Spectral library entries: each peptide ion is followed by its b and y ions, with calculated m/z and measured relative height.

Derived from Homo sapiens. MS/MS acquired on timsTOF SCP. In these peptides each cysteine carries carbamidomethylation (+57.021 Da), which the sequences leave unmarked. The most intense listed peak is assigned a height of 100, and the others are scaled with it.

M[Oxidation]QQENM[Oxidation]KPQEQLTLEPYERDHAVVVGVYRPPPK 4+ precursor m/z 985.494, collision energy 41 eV
428.756 : 55% (y7^2)
533.202 : 100% (b4)
574.247 : 96% (b9^2)
594.372 : 37% (y5)
757.436 : 64% (y6)
856.504 : 17% (y7)
991.534 : 60% (y17^2)
1104.582 : 42% (y19^2)
1111.662 : 32% (y10)
1281.768 : 52% (y12)
1329.600 : 69% (b21^2)

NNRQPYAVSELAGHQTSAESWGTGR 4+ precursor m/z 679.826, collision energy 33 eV
232.140 : 7% (y2)
257.130 : 13% (b4^2)
305.656 : 24% (b5^2)
332.164 : 24% (y6^2)
333.188 : 28% (y3)
385.194 : 13% (b3)
387.188 : 23% (b6^2)
390.210 : 100% (y4)
396.685 : 4% (y7^2)
422.707 : 65% (b7^2)
472.241 : 45% (b8^2)
513.253 : 76% (b4)
515.757 : 29% (b9^2)
526.244 : 23% (y10^2)
576.289 : 56% (y5)
580.278 : 18% (b10^2)
610.306 : 8% (b5)
636.820 : 20% (b11^2)
658.803 : 22% (y12^2)
663.321 : 29% (y6)
687.313 : 29% (y13^2)
722.832 : 47% (y14^2)
769.379 : 14% (b14^2)
773.369 : 48% (b6)
779.374 : 37% (y15^2)
792.363 : 25% (y7)
833.408 : 21% (b15^2)
843.895 : 43% (y16^2)
844.406 : 81% (b7)
863.401 : 11% (y8)
883.932 : 1% (b16^2)
887.411 : 77% (y17^2)
927.448 : 8% (b17^2)
936.945 : 25% (y18^2)
943.474 : 10% (b8)
950.433 : 5% (y9)
962.967 : 16% (b18^2)
972.464 : 34% (y19^2)
1027.488 : 14% (b19^2)
1030.506 : 3% (b9)
1051.480 : 25% (y10)
1053.996 : 14% (y20^2)
1071.004 : 16% (b20^2)
1159.549 : 8% (b10)
1179.539 : 18% (y11)
1343.670 : 8% (b12)
1373.619 : 11% (y13)

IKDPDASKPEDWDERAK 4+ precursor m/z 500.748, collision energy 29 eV
242.186 : 9% (b2)
309.664 : 38% (y5^2)
357.213 : 91% (b3)
374.251 : 39% (y3)
402.704 : 3% (y6^2)
460.217 : 32% (y7^2)
503.294 : 90% (y4)
524.738 : 44% (y8^2)
569.293 : 20% (b5)
573.265 : 99% (y9^2)
618.321 : 100% (y5)
637.312 : 62% (y10^2)
640.330 : 29% (b6)
680.828 : 50% (y11^2)
716.347 : 74% (y12^2)
727.362 : 28% (b7)
749.346 : 17% (b13^2)
773.860 : 57% (y13^2)
804.400 : 42% (y6)
813.868 : 28% (b14^2)
822.387 : 57% (y14^2)
855.457 : 8% (b8)
879.900 : 38% (y15^2)
919.427 : 29% (y7)
1048.469 : 3% (y8)
1145.522 : 11% (y9)

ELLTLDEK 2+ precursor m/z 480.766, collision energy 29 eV
243.134 : 33% (b2)
276.155 : 39% (y2)
356.218 : 22% (b3)
391.182 : 42% (y3)
457.266 : 16% (b4)
504.266 : 69% (y4)
605.314 : 100% (y5)
718.398 : 78% (y6)
814.419 : 7% (b7)
831.482 : 31% (y7)

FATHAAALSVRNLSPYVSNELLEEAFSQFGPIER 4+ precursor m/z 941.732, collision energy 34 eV
514.298 : 100% (y4)
571.320 : 94% (y5)
718.388 : 51% (y6)
720.391 : 98% (b14^2)
933.479 : 56% (y8)
1280.627 : 37% (y11)

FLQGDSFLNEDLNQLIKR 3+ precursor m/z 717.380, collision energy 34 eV
389.218 : 36% (b3)
416.298 : 47% (y3)
446.240 : 31% (b4)
621.844 : 43% (y10^2)
657.441 : 17% (y5)
678.386 : 32% (y11^2)
751.920 : 31% (y12^2)
771.484 : 27% (y6)
795.367 : 23% (b7)
795.436 : 69% (y13^2)
852.949 : 63% (y14^2)
881.460 : 100% (y15^2)
884.568 : 32% (y7)
945.489 : 73% (y16^2)
999.595 : 17% (y8)